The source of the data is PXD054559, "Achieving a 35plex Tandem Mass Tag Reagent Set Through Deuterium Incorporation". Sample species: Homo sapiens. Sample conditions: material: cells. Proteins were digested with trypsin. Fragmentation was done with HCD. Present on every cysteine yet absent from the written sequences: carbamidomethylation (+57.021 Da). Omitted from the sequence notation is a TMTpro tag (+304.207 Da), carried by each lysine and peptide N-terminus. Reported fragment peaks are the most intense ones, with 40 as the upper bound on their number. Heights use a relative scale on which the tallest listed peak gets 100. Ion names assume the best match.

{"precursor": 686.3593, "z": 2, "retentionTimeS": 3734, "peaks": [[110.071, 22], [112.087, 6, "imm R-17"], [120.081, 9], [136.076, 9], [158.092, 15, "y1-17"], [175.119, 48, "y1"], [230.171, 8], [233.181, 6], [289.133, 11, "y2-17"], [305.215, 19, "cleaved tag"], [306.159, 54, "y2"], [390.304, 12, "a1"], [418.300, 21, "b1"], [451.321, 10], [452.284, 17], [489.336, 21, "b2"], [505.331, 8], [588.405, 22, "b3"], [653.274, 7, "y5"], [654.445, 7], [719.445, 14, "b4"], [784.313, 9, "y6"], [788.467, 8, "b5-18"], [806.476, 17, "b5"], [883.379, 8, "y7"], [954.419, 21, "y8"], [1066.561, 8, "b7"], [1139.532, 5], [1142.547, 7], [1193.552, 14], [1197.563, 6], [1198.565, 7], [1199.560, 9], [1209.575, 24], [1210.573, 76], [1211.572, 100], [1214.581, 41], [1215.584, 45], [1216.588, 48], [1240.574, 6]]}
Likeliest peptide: LAVMSMEMR, probability 99%
Error: -0.3 ppm | Matched intensity: 40% | Backbone bonds with an ion: 7 of 8 | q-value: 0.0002 | Protein: Transformation/transcription domain-associated protein (TRRAP, Q9Y4A5) | Protein positions: 2335-2343 | Organism: Homo sapiens | Neutral mass: 1370.704 Da